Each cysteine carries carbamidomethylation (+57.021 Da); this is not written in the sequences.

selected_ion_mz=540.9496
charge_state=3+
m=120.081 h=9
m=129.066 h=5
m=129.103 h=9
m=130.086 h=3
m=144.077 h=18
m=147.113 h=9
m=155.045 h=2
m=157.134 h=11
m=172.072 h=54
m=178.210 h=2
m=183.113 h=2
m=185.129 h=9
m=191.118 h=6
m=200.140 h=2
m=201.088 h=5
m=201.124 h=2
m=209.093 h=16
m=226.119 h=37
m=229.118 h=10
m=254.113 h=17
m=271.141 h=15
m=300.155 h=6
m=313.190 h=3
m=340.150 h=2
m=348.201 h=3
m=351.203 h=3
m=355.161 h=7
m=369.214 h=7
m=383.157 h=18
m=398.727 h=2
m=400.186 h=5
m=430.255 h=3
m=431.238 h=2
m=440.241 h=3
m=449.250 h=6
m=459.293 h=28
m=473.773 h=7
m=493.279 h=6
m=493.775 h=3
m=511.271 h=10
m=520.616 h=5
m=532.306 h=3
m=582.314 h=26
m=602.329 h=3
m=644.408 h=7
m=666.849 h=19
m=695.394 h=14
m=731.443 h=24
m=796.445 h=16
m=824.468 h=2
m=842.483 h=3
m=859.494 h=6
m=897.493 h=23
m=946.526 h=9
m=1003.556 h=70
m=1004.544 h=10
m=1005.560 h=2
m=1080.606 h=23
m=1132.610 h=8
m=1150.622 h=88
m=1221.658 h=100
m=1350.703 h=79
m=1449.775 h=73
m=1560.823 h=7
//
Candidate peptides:
#1 [Carbamyl]-QVEAFGSQSGKPSKK (prob. 0.85)
#2 something else (prob. 0.15)
Modified residues: carbamylation on the N-terminus | Molecular formula: C69H113N21O24 | Theoretical neutral mass: 1619.8267 Da | Precursor error: +0.1 ppm | Cleavages seen: 11 of 14 | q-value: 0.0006 | Protein match: Peptidyl-prolyl cis-trans isomerase (LOC113500627, A0A7E5WAQ5) | Species: Trichoplusia ni | Precursor neutral mass: 1619.827 Da | Residues the ladder does not order: G10-K11, P12-K14
What each peak is: y12 at 1221.658; y11 at 1150.622; y13 at 1350.703; y14 at 1449.775; y10 at 1003.556; b1 at 172.072; y4 at 459.293; y7 at 731.443; y13-H2O^2+ at 666.849; a1 at 144.077; b3-NH3 at 383.157; b2-NH3 at 254.113; b2 at 271.141; int VE at 229.118; imm F at 120.081; y9 at 946.526; y1-H2O at 129.103; y1 at 147.113; y11-H2O at 1132.610; y9^2+ at 473.773; y6 at 644.408; y10-H2O^2+ at 493.279; y8 at 859.494; int VEA at 300.155; int EA at 201.088; b3 at 400.186; y1-NH3 at 130.086; y8-NH3 at 842.483; y8^2+ at 430.255; y12-H2O^2+ at 602.329; int KPS at 313.190; int VE-CO at 201.124

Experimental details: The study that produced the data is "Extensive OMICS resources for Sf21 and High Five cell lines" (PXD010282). Species in the dataset: Spodoptera frugiperda and Trichoplusia ni. Proteins were proteolysed with trypsin. The peak lists were processed by MaxQuant, which moves fragments of known charge to their 1+ m/z.